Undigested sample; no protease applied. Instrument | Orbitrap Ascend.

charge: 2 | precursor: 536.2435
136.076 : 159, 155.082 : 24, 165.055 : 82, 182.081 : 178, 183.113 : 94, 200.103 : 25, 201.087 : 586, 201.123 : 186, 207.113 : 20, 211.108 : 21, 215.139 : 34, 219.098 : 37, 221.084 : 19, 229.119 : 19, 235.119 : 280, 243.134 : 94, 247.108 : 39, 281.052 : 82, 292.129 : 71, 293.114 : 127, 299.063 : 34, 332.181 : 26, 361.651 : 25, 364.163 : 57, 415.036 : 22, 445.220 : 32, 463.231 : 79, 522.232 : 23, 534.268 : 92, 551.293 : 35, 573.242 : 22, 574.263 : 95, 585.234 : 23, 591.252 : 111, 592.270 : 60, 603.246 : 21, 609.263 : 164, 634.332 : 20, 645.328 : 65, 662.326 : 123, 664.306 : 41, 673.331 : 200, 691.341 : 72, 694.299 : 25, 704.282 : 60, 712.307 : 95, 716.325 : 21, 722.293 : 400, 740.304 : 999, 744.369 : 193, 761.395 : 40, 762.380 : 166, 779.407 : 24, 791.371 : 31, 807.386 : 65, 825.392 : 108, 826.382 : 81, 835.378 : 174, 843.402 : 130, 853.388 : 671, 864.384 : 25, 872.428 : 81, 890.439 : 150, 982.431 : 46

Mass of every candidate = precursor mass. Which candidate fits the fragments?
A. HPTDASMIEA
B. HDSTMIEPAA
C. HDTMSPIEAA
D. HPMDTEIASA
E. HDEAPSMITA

Select A (HPTDASMIEA). Compare the matched b and y ions: 8 for A, 1 for B, 1 for C, 2 for D and 1 for E.

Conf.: 0.99
Matched peaks:
y2	219.098
y3	332.181
b2	235.119
b5	522.232
b6	609.263
b7	740.304
b8	853.388
b9	982.431
y2-H2O	201.087
b6-H2O	591.252
b7-H2O	722.293
b7-H2O^2	361.651
b8-H2O	835.378
a7	712.307
a8	825.392
IE-CO internal	215.139
IE internal	243.134
PTDASM internal	603.246
Apparently also in the isolation window: EVPHEVAQY, charge 2, m/z 536.26; its peaks: y1 182.081, b2 229.119, b4 463.231, b5 592.270, b6 691.341, b7 762.380, y7 843.402, b8 890.439